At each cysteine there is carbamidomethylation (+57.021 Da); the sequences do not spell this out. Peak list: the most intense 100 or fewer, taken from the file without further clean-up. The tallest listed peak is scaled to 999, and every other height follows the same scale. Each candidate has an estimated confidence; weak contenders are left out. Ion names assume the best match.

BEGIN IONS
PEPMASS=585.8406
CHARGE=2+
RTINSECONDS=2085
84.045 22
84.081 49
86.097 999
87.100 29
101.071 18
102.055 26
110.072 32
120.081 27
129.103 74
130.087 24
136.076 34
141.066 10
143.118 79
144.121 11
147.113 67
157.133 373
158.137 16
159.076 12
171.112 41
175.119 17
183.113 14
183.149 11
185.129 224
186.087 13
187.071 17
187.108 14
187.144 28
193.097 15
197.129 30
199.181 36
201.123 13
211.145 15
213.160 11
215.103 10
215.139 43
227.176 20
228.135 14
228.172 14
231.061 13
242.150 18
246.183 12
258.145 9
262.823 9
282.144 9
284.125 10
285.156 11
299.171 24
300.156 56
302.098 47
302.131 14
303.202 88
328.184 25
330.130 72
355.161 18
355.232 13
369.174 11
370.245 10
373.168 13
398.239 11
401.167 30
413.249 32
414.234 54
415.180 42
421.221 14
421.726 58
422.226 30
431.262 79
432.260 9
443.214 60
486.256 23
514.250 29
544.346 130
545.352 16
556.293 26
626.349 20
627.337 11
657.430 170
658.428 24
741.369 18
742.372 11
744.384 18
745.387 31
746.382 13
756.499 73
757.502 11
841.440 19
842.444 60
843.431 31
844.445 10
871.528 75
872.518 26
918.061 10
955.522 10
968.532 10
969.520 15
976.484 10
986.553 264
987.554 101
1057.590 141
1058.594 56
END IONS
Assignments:
147.11,y1
246.18,y2
303.20,y3
431.26,y4
544.35,y5
657.43,y6
756.50,y7
871.53,y8
986.55,y9
1057.59,y10
185.13,b2
300.16,b3
415.18,b4
514.25,b5
627.34,b6
129.10,y1-18
130.09,y1-17
228.17,y2-18
413.25,y4-18
414.23,y4-17
969.52,y9-17
282.14,b3-18
157.13,a2
486.26,a5
159.08,AD-28 internal
186.09,QG internal
187.07,AD internal
187.11,DV-28 internal
199.18,LL-28 internal
213.16,VL internal
215.10,DV internal
227.18,LL internal
231.06,DD internal
242.15,LQ internal
285.16,QGV internal
299.17,LQG internal
302.10,ADD internal
328.18,DVL internal
330.13,DDV internal
355.23,LLQ internal
398.24,LQGV internal
401.17,ADDV internal
443.21,DDVL internal
84.05,immonium Q-17
84.08,immonium K-17
86.10,immonium L/I
101.07,immonium Q
87.10,immonium L/I+i
158.14,a2+i
545.35,y5+i
658.43,y6+i
757.50,y7+i
987.55,y9+i
1058.59,y10+i
First choice: LADDVLLQGVK (confidence 0.99)
Modified residues: none; Molecular formula: C52H91N13O17; Calculated mass: 1169.6656 Da; Share of listed intensity explained: 80%; Bond coverage: 10 of 10; Protein match: Cell division protein FtsZ (ftsZ, E6MGC4); Species: Pseudoramibacter alactolyticus; Precursor neutral mass: 1169.667 Da

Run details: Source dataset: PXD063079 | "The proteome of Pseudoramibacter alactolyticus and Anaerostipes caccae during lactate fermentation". Species in the dataset: Anaerostipes caccae and Pseudoramibacter alactolyticus. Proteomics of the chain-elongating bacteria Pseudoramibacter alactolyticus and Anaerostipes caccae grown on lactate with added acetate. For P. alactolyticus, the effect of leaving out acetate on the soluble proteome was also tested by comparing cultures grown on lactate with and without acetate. Digested with trypsin. These are HCD spectra acquired on Q Exactive.